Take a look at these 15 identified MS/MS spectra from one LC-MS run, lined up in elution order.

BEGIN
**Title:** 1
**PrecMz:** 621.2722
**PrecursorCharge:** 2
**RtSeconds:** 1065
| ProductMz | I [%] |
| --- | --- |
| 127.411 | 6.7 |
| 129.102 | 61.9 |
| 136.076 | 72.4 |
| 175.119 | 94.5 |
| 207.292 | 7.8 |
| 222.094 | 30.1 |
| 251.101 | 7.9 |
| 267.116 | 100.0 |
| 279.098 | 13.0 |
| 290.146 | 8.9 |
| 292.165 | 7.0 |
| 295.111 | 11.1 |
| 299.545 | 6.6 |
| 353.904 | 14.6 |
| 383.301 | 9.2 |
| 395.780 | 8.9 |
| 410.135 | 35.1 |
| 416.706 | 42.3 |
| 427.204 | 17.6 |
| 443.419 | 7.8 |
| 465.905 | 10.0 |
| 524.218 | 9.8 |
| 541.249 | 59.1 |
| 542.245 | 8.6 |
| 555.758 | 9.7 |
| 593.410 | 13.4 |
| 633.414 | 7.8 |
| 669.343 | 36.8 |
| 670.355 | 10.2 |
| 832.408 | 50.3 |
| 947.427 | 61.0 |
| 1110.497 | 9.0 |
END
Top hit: MYDYKNHDR - very strong, 99%
Chemical formula: C53H76N16O17S
Bond coverage: 8 of 8
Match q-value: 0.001
Explained peaks:
136.08: immonium Y
175.12: y1
251.10: internal-YD-28
267.12: a2
279.10: internal-YD
290.15: y2
292.17: internal-YK
295.11: b2
410.14: b3
416.71: y6^2+
427.20: y3
524.22: y4-17
541.25: y4
555.76: y8^2+
669.34: y5
832.41: y6
947.43: y7
1110.50: y8

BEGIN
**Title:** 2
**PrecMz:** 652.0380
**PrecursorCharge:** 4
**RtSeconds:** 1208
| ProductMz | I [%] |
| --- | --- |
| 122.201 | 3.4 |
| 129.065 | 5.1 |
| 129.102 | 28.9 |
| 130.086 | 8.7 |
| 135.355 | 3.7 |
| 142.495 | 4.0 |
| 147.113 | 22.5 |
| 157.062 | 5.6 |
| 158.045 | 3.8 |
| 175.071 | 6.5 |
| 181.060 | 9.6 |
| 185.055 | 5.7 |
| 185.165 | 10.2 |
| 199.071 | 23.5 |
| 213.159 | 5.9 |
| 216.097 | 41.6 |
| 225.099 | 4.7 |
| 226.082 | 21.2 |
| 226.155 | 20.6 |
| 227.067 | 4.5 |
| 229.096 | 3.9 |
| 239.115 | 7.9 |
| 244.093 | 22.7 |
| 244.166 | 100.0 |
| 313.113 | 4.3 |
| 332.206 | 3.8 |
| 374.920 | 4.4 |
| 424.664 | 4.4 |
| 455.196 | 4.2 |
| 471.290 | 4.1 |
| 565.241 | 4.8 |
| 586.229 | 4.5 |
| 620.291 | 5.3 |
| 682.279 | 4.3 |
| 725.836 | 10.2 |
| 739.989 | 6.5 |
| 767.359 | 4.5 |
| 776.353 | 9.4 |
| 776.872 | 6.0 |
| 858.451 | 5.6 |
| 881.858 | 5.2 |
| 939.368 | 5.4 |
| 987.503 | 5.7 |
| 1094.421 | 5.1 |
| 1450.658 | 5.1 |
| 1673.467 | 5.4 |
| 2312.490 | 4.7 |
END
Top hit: NEQDTNNTHTPNHDEYSHNLPK - strong, 90%
Chemical formula: C107H157N35O42
Bond coverage: 9 of 21
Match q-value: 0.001
Explained peaks:
129.10: y1-18
130.09: y1-17
147.11: y1
216.10: a2
225.10: internal-SH
226.08: b2-18
226.16: y2-18
227.07: b2-17
239.12: internal-TH
244.09: b2
244.17: y2
471.29: y4
620.29: y10^2+
725.84: y12^2+
767.36: y13-18^2+
776.35: y13^2+
858.45: y7
987.50: y8
1450.66: y12

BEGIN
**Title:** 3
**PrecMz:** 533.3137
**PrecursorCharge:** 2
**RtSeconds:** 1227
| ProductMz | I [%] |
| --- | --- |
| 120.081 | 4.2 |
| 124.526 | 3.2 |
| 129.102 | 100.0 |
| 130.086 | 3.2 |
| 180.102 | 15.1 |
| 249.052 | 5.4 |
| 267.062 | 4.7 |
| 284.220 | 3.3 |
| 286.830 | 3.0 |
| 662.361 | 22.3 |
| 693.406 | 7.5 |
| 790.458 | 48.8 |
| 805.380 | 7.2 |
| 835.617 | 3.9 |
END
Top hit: KFKPYNLR - strong, 90%
Chemical formula: C51H80N14O11
Bond coverage: 2 of 7
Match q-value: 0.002
Explained peaks:
120.08: immonium F
662.36: y5
790.46: y6

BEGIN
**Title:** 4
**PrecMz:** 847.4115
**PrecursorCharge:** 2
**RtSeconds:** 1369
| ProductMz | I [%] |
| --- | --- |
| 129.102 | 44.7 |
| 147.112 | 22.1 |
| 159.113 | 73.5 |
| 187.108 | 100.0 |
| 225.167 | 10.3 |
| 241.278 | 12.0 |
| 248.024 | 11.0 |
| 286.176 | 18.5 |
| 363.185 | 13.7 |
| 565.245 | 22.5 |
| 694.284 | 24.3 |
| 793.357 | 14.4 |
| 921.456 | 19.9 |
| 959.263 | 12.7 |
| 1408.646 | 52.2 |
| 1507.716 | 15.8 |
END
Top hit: SVVTEEQKVESDSEK - very strong, 99%
Chemical formula: C69H116N18O31
Bond coverage: 8 of 14
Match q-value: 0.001
Explained peaks:
129.10: y1-18
147.11: y1
159.11: a2
187.11: b2
286.18: b3
363.19: y3
565.25: y5
694.28: y6
793.36: y7
921.46: y8
1408.65: y12
1507.72: y13

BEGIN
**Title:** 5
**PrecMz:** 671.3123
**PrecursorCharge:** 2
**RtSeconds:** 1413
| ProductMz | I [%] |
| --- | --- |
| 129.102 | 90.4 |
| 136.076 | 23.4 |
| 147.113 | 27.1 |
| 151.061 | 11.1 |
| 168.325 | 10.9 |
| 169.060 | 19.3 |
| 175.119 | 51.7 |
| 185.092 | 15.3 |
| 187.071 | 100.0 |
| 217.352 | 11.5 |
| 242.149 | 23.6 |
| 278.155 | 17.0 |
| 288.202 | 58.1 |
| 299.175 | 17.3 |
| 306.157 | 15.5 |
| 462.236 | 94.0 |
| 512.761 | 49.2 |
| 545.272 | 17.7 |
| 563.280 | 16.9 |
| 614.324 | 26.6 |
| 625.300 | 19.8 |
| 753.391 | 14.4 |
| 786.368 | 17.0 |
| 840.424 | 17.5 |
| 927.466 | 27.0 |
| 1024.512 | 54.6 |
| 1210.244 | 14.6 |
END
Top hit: EGMPSSKYPSMK - very strong, 99%
Chemical formula: C57H92N14O19S2
Bond coverage: 9 of 11
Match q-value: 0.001
Explained peaks:
129.10: y1-18
136.08: immonium Y
147.11: y1
169.06: b2-18
185.09: internal-PS
187.07: b2
278.16: y2
462.24: y4
512.76: y9^2+
563.28: internal-PSSKY
625.30: y5
753.39: y6
840.42: y7
927.47: y8
1024.51: y9

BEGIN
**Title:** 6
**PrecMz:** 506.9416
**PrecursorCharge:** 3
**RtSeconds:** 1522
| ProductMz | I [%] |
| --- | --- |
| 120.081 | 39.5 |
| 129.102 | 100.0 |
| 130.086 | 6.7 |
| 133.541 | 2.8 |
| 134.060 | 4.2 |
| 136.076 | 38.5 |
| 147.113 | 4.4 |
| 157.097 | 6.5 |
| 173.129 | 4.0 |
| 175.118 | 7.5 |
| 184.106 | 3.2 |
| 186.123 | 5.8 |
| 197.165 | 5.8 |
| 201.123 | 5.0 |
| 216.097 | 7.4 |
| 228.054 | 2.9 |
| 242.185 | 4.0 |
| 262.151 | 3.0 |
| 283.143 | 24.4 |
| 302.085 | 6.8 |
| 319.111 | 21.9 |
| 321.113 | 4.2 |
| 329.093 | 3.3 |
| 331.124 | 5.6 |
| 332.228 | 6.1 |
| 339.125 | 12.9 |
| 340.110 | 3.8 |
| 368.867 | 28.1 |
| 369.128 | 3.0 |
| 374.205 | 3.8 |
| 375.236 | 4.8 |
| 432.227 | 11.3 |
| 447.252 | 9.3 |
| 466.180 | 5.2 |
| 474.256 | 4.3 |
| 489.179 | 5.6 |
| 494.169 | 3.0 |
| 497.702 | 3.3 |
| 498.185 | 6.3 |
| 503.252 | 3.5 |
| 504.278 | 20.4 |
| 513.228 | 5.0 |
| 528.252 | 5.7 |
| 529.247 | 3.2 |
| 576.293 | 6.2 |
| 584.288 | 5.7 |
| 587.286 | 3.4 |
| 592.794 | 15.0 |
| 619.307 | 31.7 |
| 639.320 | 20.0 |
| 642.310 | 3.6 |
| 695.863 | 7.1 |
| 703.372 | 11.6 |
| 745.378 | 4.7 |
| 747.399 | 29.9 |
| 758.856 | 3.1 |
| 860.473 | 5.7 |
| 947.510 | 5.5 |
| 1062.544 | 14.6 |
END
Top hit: KISQDSIKDELSR - very strong, 99%
Chemical formula: C63H111N19O24
Bond coverage: 11 of 12
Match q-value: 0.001
Explained peaks:
175.12: y1
242.19: b2
262.15: y2
331.12: internal-SQD
374.21: y6^2+
375.24: y3
474.26: y8^2+
504.28: y4
587.29: y10-17^2+
619.31: y5
639.32: y11^2+
642.31: b6-17
695.86: y12^2+
747.40: y6
860.47: y7
947.51: y8
1062.54: y9

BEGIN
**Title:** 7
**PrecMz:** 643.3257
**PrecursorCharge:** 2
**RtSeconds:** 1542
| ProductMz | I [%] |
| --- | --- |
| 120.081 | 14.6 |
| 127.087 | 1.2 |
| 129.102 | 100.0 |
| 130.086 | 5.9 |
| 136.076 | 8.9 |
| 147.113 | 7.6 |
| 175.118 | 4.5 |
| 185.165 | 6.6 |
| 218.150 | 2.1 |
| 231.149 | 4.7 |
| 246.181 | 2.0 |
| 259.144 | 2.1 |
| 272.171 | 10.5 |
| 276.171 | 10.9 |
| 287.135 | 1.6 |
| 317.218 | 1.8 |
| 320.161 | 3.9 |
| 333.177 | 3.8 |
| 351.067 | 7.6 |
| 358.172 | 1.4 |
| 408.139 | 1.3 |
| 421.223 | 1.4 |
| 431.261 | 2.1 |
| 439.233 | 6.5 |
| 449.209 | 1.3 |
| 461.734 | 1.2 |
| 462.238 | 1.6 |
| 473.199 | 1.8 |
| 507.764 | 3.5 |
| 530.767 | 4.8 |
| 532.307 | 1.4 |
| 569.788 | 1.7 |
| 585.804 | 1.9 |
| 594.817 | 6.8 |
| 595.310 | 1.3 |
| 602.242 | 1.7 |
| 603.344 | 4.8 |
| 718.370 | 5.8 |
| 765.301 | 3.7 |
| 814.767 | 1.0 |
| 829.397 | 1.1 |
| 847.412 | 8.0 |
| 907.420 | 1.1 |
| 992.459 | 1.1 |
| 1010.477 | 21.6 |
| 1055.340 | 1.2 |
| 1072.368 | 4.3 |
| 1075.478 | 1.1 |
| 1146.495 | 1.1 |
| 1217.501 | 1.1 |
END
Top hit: FKYEDATNAVK - very strong, 99%
Chemical formula: C58H88N14O19
Bond coverage: 10 of 10
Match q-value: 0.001
Explained peaks:
120.08: immonium F
129.10: y1-18
130.09: y1-17
136.08: immonium Y
147.11: y1
246.18: y2
259.14: b2-17
276.17: b2
287.14: internal-ATN
317.22: y3
358.17: internal-ATNA
408.14: internal-YED
421.22: b3-18
431.26: y4
439.23: b3
532.31: y5
569.79: y10^2+
603.34: y6
718.37: y7
829.40: y8-18
847.41: y8
992.46: y9-18
1010.48: y9

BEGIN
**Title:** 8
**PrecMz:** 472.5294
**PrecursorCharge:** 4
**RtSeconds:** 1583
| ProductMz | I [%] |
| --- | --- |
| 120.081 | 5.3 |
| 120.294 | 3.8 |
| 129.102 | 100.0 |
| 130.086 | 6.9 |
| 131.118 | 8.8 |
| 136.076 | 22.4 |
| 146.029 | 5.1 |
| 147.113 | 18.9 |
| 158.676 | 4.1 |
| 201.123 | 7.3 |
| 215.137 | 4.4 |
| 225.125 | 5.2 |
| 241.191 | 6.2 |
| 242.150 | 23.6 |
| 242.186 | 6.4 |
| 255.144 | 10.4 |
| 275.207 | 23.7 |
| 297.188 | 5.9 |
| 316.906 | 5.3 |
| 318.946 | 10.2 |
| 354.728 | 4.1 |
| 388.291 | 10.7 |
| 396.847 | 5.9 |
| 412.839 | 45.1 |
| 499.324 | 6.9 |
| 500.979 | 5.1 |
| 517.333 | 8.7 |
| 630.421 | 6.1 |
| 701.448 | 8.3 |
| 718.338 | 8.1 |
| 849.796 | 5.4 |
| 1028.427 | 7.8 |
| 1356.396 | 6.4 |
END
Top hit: LQKPAKYEEVALEIKK - strong, 90%
Chemical formula: C87H147N21O25
Bond coverage: 7 of 15
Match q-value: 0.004
Explained peaks:
129.10: y1-18
130.09: y1-17
136.08: immonium Y
147.11: y1
225.13: b2-17
242.15: b2
275.21: y2
388.29: y3
499.32: y4-18
517.33: y4
630.42: y5
701.45: y6
718.34: internal-PAKYEE

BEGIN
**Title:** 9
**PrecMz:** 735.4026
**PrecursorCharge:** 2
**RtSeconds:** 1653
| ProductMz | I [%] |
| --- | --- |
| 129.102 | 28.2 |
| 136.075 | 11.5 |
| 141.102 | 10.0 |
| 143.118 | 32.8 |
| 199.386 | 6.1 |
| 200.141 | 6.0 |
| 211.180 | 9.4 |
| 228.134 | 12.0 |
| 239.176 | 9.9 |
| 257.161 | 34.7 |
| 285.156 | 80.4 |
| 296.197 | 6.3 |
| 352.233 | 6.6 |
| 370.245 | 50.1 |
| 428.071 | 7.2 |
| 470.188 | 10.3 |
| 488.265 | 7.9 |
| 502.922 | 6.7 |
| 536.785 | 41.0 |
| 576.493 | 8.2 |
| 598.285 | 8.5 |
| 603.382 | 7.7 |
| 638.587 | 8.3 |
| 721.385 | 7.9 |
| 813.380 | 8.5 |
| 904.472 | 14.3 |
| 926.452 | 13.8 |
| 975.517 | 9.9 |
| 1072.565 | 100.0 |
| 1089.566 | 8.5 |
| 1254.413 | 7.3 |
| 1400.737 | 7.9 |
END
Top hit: GIGGIPADADKNTIK - strong, 90%
Chemical formula: C63H108N18O22
Bond coverage: 6 of 14
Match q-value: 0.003
Explained peaks:
129.10: y1-18
143.12: a2
200.14: a3
228.13: b3
257.16: a4
285.16: b4
470.19: internal-PADAD
488.27: y9^2+
536.79: y10^2+
598.29: internal-PADADK
603.38: y5
904.47: y8
975.52: y9
1072.57: y10

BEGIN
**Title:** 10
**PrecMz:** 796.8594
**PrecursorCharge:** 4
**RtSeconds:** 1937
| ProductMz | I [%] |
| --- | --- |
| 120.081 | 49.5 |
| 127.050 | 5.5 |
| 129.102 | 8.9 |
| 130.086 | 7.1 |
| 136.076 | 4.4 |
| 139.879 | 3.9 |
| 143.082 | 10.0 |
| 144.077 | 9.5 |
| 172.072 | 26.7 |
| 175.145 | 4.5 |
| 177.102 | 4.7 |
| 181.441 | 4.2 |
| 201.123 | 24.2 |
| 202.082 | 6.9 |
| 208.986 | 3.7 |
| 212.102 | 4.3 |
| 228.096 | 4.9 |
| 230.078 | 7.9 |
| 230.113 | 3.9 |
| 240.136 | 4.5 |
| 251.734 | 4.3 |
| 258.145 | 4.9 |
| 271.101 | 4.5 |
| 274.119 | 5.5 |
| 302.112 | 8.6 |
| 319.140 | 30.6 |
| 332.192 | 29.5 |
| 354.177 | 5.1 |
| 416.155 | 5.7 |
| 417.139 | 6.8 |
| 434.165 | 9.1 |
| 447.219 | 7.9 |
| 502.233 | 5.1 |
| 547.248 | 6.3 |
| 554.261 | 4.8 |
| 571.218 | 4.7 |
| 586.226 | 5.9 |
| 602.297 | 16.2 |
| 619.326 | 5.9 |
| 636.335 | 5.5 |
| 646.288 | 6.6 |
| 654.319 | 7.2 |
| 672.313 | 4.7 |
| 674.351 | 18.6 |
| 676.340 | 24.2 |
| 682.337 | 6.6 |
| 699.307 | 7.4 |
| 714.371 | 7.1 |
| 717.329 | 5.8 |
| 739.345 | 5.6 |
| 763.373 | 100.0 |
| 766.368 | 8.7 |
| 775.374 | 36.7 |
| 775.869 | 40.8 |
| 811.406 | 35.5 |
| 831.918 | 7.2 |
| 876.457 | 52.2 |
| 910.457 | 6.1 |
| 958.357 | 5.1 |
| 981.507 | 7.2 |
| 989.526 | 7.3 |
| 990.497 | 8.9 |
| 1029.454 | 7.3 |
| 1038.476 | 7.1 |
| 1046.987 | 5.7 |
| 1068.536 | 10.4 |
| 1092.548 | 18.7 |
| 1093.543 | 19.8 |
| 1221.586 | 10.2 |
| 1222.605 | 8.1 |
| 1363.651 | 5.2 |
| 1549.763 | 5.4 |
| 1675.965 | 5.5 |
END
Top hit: NGFDLNDDTTNSNNLGEGTHSAVHNLDGQK - strong, 90%
Chemical formula: C129H198N42O53
Bond coverage: 14 of 29
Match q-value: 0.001
Explained peaks:
120.08: immonium F
129.10: y1-18
130.09: y1-17
144.08: a2
172.07: b2
258.15: y2-17
302.11: b3-17
319.14: b3
332.19: y3
416.16: b4-18
417.14: b4-17
434.17: b4
447.22: y4
547.25: b5
674.35: y6
682.34: y13^2+
717.33: y27^4+
766.37: y15-18^2+
775.37: y15^2+
775.87: y15^2+ iso1
811.41: y7
831.92: y16^2+
910.46: y8
981.51: y9
1068.54: y10
1363.65: y13
1549.76: y15

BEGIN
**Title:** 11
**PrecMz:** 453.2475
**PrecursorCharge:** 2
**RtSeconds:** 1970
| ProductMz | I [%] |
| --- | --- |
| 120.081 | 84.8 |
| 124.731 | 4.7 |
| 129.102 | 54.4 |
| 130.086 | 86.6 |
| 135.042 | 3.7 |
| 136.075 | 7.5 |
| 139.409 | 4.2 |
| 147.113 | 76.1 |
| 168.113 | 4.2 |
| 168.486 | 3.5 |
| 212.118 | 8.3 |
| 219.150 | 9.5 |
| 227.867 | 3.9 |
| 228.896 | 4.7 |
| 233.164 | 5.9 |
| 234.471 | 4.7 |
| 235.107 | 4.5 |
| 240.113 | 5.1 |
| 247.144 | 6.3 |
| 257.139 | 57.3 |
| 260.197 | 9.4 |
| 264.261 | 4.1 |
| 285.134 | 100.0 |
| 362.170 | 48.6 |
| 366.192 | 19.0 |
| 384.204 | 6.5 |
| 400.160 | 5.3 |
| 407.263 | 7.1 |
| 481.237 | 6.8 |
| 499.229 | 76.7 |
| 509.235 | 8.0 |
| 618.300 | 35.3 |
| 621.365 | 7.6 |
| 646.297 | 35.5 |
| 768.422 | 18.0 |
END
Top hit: HFVDFIK - very strong, 99%
Chemical formula: C45H64N10O10
Bond coverage: 6 of 6
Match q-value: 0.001
Explained peaks:
120.08: immonium F
129.10: y1-18
130.09: y1-17
147.11: y1
219.15: internal-FV-28
247.14: internal-FV
257.14: a2
260.20: y2
285.13: b2
362.17: internal-FVD
366.19: b3-18
384.20: b3
407.26: y3
499.23: b4
509.24: internal-FVDF
618.30: a5
621.37: y5
646.30: b5
768.42: y6

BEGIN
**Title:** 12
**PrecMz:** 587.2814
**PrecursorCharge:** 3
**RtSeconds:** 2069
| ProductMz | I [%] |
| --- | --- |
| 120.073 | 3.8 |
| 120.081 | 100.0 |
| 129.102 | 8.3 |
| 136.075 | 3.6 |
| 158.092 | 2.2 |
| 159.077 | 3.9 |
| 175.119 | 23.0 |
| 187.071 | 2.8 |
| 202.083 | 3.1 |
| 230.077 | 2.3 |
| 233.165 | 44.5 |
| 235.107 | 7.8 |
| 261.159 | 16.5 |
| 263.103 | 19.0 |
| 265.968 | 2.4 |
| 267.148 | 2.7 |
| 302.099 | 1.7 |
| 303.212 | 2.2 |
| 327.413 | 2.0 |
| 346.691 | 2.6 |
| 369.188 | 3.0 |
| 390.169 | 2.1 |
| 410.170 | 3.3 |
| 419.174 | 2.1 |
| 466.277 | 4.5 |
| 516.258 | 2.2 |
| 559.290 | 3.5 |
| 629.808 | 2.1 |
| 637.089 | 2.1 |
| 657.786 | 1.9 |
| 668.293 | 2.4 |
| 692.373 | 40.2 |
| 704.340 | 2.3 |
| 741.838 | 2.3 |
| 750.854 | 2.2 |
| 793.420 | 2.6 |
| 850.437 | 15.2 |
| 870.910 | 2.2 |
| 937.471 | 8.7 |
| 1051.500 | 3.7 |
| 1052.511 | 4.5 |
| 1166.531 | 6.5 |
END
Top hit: LFFDADNSGTPEYKR - very strong, 99%
Chemical formula: C79H114N20O26
Bond coverage: 10 of 14
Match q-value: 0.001
Explained peaks:
120.08: immonium F
136.08: immonium Y
158.09: y1-17
159.08: internal-GT
175.12: y1
187.07: internal-DA
202.08: internal-NS
230.08: internal-DN
233.17: a2
235.11: internal-FD-28
261.16: b2
263.10: internal-FD
302.10: internal-DAD
303.21: y2
346.69: y5^2+
410.17: internal-FFD
466.28: y3
668.29: y12-17^2+
692.37: y5
741.84: y13-17^2+
793.42: y6
850.44: y7
937.47: y8
1051.50: y9
1052.51: y9 iso1
1166.53: y10

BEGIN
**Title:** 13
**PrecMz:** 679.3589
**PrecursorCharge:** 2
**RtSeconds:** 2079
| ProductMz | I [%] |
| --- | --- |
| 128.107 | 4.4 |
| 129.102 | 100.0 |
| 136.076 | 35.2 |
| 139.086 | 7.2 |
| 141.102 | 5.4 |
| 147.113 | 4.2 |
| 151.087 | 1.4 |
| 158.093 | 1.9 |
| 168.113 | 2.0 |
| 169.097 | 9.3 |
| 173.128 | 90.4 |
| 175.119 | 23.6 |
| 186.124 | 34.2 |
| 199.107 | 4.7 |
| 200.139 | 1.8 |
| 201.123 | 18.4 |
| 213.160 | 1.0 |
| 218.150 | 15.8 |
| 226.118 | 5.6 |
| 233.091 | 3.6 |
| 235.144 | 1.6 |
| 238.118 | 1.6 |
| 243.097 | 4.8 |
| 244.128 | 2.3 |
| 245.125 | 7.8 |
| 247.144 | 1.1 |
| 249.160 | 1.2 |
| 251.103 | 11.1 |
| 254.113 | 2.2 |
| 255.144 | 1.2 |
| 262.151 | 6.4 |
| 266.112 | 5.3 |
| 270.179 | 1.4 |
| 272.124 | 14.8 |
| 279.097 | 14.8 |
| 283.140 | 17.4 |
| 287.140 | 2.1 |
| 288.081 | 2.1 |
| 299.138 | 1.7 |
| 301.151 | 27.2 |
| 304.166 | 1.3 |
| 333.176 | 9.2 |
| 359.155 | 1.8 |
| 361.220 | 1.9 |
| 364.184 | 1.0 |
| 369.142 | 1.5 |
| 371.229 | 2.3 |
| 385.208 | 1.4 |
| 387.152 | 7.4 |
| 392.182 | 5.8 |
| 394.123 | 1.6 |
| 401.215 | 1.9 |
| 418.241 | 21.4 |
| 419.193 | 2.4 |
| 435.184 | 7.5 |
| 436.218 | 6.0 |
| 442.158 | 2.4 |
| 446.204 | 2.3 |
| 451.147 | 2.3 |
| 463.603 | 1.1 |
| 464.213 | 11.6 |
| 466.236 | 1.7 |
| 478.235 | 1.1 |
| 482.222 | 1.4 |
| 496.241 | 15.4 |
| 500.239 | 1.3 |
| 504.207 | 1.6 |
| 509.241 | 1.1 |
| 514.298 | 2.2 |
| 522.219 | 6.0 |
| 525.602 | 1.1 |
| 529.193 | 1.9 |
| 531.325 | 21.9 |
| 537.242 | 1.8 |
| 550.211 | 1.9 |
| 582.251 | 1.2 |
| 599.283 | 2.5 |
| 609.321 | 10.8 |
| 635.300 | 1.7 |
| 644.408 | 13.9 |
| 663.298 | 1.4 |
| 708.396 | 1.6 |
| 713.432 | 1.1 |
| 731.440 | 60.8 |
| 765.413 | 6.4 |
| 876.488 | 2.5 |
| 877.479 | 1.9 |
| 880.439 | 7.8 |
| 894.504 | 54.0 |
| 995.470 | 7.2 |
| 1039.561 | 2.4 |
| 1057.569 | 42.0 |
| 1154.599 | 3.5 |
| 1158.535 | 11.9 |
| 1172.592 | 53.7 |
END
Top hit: GKDYYSILGVSR - very strong, 99%
Chemical formula: C61H96N16O19
Bond coverage: 10 of 11
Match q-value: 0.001
Explained peaks:
136.08: immonium Y
158.09: y1-17
168.11: b2-18
169.10: b2-17
173.13: internal-SI-28
175.12: y1
186.12: b2
201.12: internal-SI
233.09: internal-YS-18
244.13: internal-KD
245.13: y2-17
251.10: internal-YS
262.15: y2
270.18: internal-LGV
279.10: internal-DY
283.14: b3-18
301.15: b3
361.22: y3
364.18: internal-YSI
371.23: internal-SILG
401.22: y4-17
418.24: y4
436.22: a4
442.16: internal-DYY
446.20: b4-18
464.21: b4
514.30: y5-17
529.19: internal-DYYS
531.33: y5
644.41: y6
713.43: y7-18
731.44: y7
876.49: y8-18
877.48: y8-17
894.50: y8
1039.56: y9-18
1057.57: y9
1172.59: y10

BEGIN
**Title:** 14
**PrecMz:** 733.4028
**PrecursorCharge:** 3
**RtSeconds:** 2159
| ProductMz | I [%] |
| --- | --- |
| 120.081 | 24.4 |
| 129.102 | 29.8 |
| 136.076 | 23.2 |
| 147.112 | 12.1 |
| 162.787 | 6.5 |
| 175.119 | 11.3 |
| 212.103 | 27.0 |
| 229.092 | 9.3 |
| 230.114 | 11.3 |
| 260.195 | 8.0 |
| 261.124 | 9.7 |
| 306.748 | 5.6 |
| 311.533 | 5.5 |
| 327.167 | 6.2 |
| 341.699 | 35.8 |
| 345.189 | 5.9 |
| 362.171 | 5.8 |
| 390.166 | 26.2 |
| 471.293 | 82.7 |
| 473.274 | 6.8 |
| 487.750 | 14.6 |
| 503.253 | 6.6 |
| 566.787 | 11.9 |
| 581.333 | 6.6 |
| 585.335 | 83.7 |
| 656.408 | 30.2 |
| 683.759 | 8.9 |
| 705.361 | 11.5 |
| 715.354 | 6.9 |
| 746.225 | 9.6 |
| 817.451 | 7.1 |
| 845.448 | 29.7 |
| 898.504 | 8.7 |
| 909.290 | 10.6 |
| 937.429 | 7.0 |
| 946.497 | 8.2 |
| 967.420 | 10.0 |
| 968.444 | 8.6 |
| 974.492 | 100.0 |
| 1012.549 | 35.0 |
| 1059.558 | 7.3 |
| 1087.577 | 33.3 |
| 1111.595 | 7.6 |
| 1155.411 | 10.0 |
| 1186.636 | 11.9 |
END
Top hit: DRSLLPYEIVNNQGKPNIK - very strong, 99%
Chemical formula: C97H160N28O30
Bond coverage: 11 of 18
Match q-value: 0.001
Explained peaks:
129.10: y1-18
136.08: immonium Y
147.11: y1
212.10: internal-PN
229.09: internal-NN
260.20: y2
261.12: internal-PY
341.70: b6^2+
390.17: internal-PYE
471.29: y4
487.75: b8^2+
503.25: internal-LPYE
585.34: b5
656.41: y6
817.45: a7
845.45: b7
898.50: y8
946.50: a8
974.49: b8
1012.55: y9
1087.58: b9
1186.64: b10

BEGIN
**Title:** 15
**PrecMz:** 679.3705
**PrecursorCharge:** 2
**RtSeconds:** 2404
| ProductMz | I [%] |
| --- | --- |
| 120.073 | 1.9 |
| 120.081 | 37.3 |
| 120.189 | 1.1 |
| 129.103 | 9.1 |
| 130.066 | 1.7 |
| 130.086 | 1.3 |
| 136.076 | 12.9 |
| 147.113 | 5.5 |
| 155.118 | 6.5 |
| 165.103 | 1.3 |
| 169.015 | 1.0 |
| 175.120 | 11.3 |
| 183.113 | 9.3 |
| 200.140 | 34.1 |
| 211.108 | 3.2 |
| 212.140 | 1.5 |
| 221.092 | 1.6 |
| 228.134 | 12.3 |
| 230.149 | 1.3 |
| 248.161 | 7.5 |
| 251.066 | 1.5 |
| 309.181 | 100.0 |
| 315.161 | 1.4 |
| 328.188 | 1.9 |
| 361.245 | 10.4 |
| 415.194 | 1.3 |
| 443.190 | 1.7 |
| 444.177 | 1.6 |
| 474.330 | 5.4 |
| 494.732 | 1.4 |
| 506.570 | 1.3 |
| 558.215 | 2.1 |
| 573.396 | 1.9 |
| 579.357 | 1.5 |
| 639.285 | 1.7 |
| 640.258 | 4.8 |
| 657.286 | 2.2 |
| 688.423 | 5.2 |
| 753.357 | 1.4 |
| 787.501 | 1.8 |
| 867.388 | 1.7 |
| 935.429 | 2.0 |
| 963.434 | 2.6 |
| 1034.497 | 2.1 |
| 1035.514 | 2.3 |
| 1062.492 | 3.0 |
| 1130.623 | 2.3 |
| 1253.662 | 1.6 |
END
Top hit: NLNDNVDVILTK - very strong, 99%
Chemical formula: C58H100N16O21
Bond coverage: 8 of 11
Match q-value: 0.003
Explained peaks:
129.10: y1-18
130.09: y1-17
147.11: y1
200.14: a2
211.11: b2-17
228.13: b2
230.15: y2-18
248.16: y2
328.19: internal-DVI
361.25: y3
443.19: internal-NDNV
474.33: y4
573.40: y5
688.42: y6
787.50: y7
867.39: b8-17
1130.62: y10

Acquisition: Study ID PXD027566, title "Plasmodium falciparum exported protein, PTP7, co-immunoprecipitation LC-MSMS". Taxon: Plasmodium falciparum 3D7. The study characterises PTP7 (PF3D7_0301700), an exported Plasmodium falciparum protein at the Maurer's clefts involved in trafficking the virulence protein EMP1 to the red blood cell surface. GFP-tagged PTP7 was immunoprecipitated from infected red blood cell lysates with GFP-Trap and co-purifying proteins were identified by LC-MS/MS. Trophozoite-infected RBCs lysed in 1% Triton X-100; GFP-Trap pull-down; on-bead elution with formic acid/trifluoroethanol, TCEP reduction, trypsin digestion; ESI LC-MS/MS on Q Exactive HF. Recorded for this sample: material: infected red blood cells, mid-trophozoite stage; genotype: PTP7-GFP endogenous tag; treatment: GFP-Trap pull-down of PTP7-GFP; time: mid-trophozoite stage; medium: RPMI 1640 with human serum and AlbuMAX II, human red blood cells; extract: co-immunoprecipitation eluate (GFP-Trap). Proteins were subjected to digestion with trypsin. Tandem mass spectra were obtained on Q Exactive HF.